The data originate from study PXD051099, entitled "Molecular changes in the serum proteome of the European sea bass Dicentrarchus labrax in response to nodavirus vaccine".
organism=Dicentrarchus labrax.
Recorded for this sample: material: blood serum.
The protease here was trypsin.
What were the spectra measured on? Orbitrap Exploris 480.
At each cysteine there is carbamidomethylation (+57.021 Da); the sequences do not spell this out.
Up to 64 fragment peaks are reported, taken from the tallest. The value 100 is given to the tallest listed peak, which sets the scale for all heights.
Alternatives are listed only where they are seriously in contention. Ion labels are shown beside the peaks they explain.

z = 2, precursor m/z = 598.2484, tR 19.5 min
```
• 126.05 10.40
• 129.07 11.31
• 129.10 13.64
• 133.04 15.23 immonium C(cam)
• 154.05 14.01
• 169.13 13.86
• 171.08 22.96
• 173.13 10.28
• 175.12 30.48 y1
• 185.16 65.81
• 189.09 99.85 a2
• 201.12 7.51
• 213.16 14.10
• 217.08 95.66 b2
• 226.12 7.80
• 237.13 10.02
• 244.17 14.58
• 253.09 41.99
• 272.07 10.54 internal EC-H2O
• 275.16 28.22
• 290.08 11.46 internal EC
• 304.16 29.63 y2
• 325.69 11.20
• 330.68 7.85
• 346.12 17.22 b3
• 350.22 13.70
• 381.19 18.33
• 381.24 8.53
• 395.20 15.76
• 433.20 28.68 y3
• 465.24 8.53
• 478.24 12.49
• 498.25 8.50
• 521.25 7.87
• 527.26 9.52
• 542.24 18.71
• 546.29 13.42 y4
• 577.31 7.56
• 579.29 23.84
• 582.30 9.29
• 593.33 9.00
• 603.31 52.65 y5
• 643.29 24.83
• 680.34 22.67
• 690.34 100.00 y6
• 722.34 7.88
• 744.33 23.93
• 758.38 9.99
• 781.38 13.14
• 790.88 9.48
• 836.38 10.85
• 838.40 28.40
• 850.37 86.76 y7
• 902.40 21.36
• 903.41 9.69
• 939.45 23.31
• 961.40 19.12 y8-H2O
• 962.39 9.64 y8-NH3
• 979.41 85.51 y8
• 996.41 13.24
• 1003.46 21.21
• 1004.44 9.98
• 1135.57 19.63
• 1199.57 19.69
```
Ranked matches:
1) SEECSGLEER | near certain, 99%
Calculated mass: 1194.4823 Da; Precursor mass error: -0.0 ppm; Share of listed intensity explained: 48%; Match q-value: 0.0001
Another precursor seems to contribute: IVHDKPVTGTTTM(ox)YGR (3+), giving b2 213.16, b3 350.22, b4 465.24, y4 542.24, y5 643.29, y6 744.33, y8 902.40, y9 1003.46, y11 1199.57